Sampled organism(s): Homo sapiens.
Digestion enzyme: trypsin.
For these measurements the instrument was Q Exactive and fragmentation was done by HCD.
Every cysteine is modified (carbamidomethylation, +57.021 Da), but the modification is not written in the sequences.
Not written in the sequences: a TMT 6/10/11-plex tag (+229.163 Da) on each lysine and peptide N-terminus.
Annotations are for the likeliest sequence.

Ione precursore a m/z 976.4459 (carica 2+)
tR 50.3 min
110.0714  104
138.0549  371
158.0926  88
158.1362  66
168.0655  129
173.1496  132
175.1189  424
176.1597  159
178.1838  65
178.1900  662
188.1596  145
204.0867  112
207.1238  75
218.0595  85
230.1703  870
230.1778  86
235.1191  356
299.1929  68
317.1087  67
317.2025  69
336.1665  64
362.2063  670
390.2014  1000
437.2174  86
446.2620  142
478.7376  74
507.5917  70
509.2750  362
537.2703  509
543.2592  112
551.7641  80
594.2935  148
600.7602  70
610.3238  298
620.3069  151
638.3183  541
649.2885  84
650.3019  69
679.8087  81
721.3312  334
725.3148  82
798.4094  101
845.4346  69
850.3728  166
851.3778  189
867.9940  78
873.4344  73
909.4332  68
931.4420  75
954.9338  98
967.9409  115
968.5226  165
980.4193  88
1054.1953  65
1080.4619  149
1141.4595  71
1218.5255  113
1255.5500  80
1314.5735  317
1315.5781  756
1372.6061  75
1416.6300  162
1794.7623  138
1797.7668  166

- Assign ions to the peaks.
  175.1189 [y1], 721.3312 [y6], 850.3728 [y7], 1080.4619 [y9], 1314.5735 [y11], 390.2014 [b1], 537.2703 [b2], 638.3183 [b3], 551.7641 [b7²⁺], 158.0926 [y1-NH3], 620.3069 [b3-H2O], 362.2063 [a1], 509.2750 [a2], 610.3238 [a3], 967.9409 [precursor-NH3²⁺], 207.1238 [int(PH-CO)], 218.0595 [int(GC)], 235.1191 [int(PH)], 336.1665 [int(TPH)], 437.2174 [int(TPHT)], 110.0714 [imm. H], 230.1703 [whole tag]

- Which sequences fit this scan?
  CFTPHTEEGCLSER (confident, 99%)